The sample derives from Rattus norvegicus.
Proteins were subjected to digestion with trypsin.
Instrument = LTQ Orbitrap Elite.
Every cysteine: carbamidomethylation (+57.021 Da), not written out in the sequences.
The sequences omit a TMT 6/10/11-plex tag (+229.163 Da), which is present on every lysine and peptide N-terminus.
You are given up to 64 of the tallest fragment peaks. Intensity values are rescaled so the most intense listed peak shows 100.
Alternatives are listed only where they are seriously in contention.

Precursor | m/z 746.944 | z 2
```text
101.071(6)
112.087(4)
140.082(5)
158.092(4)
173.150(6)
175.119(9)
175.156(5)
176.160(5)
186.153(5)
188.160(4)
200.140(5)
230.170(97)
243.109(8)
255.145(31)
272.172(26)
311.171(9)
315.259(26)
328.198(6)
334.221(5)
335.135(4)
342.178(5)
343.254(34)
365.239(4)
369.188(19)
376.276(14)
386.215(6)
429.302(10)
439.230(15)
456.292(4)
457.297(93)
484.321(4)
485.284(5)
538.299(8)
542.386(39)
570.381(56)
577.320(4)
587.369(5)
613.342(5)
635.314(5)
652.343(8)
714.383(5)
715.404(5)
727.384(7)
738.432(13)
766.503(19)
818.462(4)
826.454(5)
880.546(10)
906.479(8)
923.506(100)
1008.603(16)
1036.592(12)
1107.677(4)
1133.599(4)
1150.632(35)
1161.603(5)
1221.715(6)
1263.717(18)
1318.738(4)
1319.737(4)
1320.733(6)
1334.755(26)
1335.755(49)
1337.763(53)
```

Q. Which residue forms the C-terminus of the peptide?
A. R = arginine.

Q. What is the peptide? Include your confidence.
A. LNIPVNQVNPR - confident

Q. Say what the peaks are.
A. 101.071 Q immonium; 112.087 R-NH3 immonium; 158.092 y1-NH3; 175.119 y1; 230.170 whole tag; 243.109 NQ internal; 255.145 y2-NH3; 272.172 y2; 311.171 PVN internal; 315.259 a1; 342.178 VNQ internal; 343.254 b1; 369.188 y3-NH3; 386.215 y3; 429.302 a2; 439.230 PVNQ internal; 457.297 b2; 485.284 y4; 538.299 PVNQV internal; 542.386 a3; 570.381 b3; 613.342 y5; 652.343 PVNQVN internal; 727.384 y6; 738.432 precursor-NH3²⁺; 766.503 b5; 826.454 y7; 880.546 b6; 906.479 y8-NH3; 923.506 y8; 1008.603 b7; 1036.592 y9; 1107.677 b8; 1133.599 y10-NH3; 1150.632 y10; 1221.715 b9

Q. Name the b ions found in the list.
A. b1, b2, b3, b5, b6, b7, b8 and b9.

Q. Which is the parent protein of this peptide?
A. Sodium/potassium-transporting ATPase subunit alpha-1 (Atp1a1, P06685), residues 648 to 658.

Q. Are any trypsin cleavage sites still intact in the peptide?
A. No.